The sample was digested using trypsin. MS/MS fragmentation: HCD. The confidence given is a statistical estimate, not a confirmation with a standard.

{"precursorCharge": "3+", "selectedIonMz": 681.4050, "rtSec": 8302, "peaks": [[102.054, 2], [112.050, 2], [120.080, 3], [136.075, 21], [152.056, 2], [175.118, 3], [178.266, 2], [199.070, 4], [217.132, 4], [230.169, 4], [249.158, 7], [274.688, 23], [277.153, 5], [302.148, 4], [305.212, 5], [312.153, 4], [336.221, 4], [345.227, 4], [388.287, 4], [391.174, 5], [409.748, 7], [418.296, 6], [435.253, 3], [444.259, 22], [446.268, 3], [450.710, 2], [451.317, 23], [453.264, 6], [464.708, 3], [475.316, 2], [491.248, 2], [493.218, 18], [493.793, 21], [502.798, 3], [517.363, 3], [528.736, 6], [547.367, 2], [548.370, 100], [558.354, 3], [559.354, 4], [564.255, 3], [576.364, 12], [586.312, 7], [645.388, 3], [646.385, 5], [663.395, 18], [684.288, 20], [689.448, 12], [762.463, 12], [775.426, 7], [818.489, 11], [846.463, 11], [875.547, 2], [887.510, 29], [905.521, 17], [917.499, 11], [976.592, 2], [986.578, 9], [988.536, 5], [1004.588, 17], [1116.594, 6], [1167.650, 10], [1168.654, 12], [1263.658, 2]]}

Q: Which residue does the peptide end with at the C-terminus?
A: Lysine, i.e. K.

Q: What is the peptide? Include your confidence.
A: [TMTpro]-LGTLESVYIVDPK[TMTpro], probability 0.99

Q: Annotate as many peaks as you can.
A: 451.317 (y_1), 548.370 (y_2), 274.688 (y_2 2+), 663.395 (y_3), 762.463 (y_4), 875.547 (y_5), 418.296 (b_1), 475.316 (b_2), 576.364 (b_3), 689.448 (b_4), 818.489 (b_5), 905.521 (b_6), 1004.588 (b_7), 1167.650 (b_8), 645.388 (y_3-H2O), 558.354 (b_3-H2O), 887.510 (b_6-H2O), 986.578 (b_7-H2O), 976.592 (a_7), 249.158 (internal YI-CO), 277.153 (internal YI), 312.153 (internal VDP), 491.248 (internal YIVD), 102.054 (imm E), 136.075 (imm Y), 305.212 (cleaved tag), 1168.654 (b_8 13C)

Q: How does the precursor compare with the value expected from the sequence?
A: The deviation from the calculated m/z of 681.4058 is -1.2 ppm.

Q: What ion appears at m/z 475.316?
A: m/z 475.316, ion b_2, the first 2 residues (LG), charge 1+.

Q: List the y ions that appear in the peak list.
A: y1, y2, y3, y4 and y5.